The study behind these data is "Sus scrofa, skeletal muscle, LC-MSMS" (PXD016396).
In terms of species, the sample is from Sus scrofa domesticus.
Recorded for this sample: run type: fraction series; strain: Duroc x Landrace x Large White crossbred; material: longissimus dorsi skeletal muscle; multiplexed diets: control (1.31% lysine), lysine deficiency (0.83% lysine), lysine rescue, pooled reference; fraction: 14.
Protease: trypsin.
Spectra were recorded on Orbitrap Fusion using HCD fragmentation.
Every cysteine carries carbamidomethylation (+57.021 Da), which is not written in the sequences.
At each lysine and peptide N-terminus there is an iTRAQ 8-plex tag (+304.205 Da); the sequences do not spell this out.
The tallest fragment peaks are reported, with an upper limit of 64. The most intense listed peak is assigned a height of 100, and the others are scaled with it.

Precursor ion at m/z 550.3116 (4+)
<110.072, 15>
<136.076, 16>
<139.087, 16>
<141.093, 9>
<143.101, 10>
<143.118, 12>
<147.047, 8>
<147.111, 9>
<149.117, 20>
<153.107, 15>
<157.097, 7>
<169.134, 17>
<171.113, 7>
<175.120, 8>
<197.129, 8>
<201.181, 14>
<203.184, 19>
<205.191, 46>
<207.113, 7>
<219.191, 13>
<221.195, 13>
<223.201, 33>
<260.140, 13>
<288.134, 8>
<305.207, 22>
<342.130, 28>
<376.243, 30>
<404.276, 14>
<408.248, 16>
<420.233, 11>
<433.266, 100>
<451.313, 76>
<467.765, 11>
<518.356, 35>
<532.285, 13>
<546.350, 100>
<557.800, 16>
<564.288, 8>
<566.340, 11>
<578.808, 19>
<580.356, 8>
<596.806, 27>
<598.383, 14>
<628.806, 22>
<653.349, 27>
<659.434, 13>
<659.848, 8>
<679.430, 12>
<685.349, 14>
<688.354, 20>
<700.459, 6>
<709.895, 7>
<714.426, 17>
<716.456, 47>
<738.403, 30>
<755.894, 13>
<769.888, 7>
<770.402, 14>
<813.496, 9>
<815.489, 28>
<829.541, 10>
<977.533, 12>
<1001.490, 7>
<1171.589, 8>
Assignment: AGLLGLLEEM(+15.99)RDEK
Confidence: 0.99
Calculated monoisotopic mass: 2197.2238 Da
Precursor error: -2.9 ppm
Share of listed intensity explained: 47%
Cleavages seen: 10 of 13
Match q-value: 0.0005
Explained peaks: {"546.350": "b3", "433.266": "b2", "451.313": "y1", "716.456": "b5", "518.356": "a3", "738.403": "y10-CH4SO^2", "376.243": "b1", "653.349": "y8-CH4SO^2", "596.806": "y7-CH4SO^2", "628.806": "y7^2", "770.402": "y10^2", "685.349": "y8^2", "532.285": "y6-CH4SO^2", "659.434": "b4", "829.541": "b6", "564.288": "y6^2", "580.356": "y2"}